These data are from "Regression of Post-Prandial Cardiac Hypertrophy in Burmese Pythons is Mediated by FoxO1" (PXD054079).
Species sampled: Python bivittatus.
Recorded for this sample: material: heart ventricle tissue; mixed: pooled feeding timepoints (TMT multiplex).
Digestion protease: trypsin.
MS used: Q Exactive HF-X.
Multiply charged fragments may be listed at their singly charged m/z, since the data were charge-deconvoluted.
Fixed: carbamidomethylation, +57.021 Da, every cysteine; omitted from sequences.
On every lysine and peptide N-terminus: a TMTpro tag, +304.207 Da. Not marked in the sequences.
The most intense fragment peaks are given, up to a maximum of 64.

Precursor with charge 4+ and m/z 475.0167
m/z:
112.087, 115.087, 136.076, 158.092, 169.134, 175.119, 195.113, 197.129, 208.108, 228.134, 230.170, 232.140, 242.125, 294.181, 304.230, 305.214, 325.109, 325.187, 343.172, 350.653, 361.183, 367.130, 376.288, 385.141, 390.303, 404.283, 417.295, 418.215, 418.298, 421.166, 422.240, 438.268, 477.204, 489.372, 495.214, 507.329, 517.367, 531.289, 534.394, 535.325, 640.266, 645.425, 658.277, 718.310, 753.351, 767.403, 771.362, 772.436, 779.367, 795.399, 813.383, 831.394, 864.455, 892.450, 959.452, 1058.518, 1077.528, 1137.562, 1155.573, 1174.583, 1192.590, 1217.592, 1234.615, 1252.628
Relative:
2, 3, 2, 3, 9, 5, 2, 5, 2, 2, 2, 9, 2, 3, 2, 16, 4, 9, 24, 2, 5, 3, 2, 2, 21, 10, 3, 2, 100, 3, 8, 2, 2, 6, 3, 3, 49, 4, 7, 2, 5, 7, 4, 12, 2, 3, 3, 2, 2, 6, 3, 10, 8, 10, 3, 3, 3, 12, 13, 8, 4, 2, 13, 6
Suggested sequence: LVQPPVQIYGLEGR with an aluminium ion in place of three protons (+23.958 Da) (unlocalised)
How sure: 90%
From protein: ATP synthase peripheral stalk subunit OSCP, mitochondrial (ATP5PO, A0A9F2MVE1) | Residues: 26-39 | Taxon: Python bivittatus
Annotated peaks:
* 418.298 = b1
* 517.367 = b2
* 390.303 = a1
* 305.214 = cleaved tag
* 1234.615 = y11-H2O
* 1155.573 = y10
* 1137.562 = y10-H2O
* 718.310 = y6
* 831.394 = y7
* 232.140 = y2
* 169.134 = internal PV-CO
* 325.187 = internal VQP
* 422.240 = internal VQPP
* 645.425 = b3
* 1252.628 = y11
* 489.372 = a2
* 175.119 = y1
* 197.129 = internal PV
* 294.181 = internal PPV
* 367.130 = y3-H2O
* 959.452 = y8
* 1058.518 = y9
* 813.383 = y7-H2O
* 158.092 = y1-NH3
* 385.141 = y3
* 136.076 = Y immonium
* 195.113 = internal PP
* 535.325 = internal PPVQI
* 228.134 = internal VQ
* 350.653 = y6-H2O^2+
* 438.268 = internal PVQI
* 112.087 = R-NH3 immonium